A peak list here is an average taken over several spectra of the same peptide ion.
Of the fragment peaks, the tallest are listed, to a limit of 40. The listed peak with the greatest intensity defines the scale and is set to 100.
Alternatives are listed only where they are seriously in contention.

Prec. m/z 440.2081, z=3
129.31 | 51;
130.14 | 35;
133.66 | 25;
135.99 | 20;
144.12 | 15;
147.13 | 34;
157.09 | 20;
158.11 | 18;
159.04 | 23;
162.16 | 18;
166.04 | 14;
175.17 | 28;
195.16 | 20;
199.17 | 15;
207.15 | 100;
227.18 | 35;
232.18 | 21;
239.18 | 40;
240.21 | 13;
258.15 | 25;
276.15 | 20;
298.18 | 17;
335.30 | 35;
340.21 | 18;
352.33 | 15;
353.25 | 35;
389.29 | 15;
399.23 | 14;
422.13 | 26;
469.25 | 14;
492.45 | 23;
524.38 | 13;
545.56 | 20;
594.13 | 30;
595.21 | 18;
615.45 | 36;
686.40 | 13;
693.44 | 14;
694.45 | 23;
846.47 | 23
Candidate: SFTHC(+57.02)APEIEK [0.99]
Monoisotopic mass: 1317.6023 Da | Intensity explained: 31% | Backbone bonds with an ion: 7 of 10 | Residues whose order the peaks leave open: S1-T3, P7-E8
Ions assigned:
y1: 147.13
y3(2+): 195.16
a2: 207.15
y2-H2O: 258.15
y2: 276.15
y3: 389.29
y8(2+): 492.45
y5: 615.45
y6: 686.40
y7: 846.47

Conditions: Origin (species): Zea mays. Tandem mass spectra were obtained by HCD. Fragments were measured at unit resolution, so match them within 0.5 m/z.